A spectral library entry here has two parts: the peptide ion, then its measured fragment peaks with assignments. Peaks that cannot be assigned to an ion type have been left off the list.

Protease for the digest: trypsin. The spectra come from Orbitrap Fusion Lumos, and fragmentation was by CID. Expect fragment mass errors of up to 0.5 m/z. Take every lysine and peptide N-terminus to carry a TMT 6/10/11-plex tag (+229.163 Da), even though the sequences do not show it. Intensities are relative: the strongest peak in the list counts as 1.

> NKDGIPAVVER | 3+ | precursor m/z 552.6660
408.8 / 1.00 (b3^2)
493.8 / 0.08 (b5^2)
546.8 / 0.08 (precursor-H2O^3)
578.1 / 0.09 (b7^2)
627.5 / 0.06 (b8^2)
670.3 / 0.04 (y6)
677.0 / 0.06 (b9^2)
741.5 / 0.09 (b10^2)
840.4 / 0.31 (y8)
841.6 / 0.07 (y8+i)
Posterior probability: 0.95

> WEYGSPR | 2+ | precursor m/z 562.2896
175.2 / 0.10 (y1)
255.3 / 0.24 (y2-NH3)
272.2 / 0.12 (y2)
341.2 / 0.11 (y3-H2O)
416.3 / 0.31 (b1 or y4)
545.3 / 0.82 (b2)
553.3 / 1.00 (precursor-H2O^2)
579.3 / 0.69 (y5)
708.4 / 0.38 (y6 or b3)
765.4 / 0.20 (b4)
852.4 / 0.84 (b5)
949.7 / 0.15 (b6)
Posterior probability: 0.98

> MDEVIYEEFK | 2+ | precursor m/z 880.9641
376.4 / 0.21 (y1)
476.3 / 1.00 (b2)
523.3 / 0.60 (y2)
577.4 / 0.19 (a3)
605.3 / 0.34 (b3)
652.4 / 0.38 (y3)
704.2 / 0.56 (b4)
763.5 / 0.15 (y4-H2O)
781.2 / 0.51 (y4)
817.6 / 0.84 (b5)
872.1 / 0.69 (precursor-H2O^2)
944.4 / 0.98 (y5)
980.5 / 0.40 (b6)
1057.5 / 0.65 (y6)
1156.6 / 0.50 (y7)
1238.6 / 0.54 (b8)
1285.8 / 0.70 (y8)
Posterior probability: 0.99

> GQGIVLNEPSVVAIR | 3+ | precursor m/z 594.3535
359.3 / 0.09 (y3)
371.2 / 0.19 (y7^2)
456.3 / 0.06 (b7^2)
458.3 / 0.11 (y4)
492.9 / 0.08 (y9^2)
520.8 / 1.00 (b8^2)
549.3 / 0.22 (y10^2)
585.3 / 0.34 (b4)
586.3 / 0.10 (b4+i)
588.4 / 0.18 (precursor-H2O^3)
644.4 / 0.07 (y6)
653.3 / 0.12 (b11-H2O^2)
684.4 / 0.41 (b5)
711.8 / 0.10 (b12^2)
741.4 / 0.68 (y7)
742.5 / 0.09 (y7+i)
747.4 / 0.14 (b13^2)
797.6 / 0.11 (b6)
798.5 / 0.07 (b6+i)
803.9 / 0.24 (b14^2)
870.4 / 0.09 (y8)
984.6 / 0.18 (y9)
1040.7 / 0.14 (b8)
Posterior probability: 0.99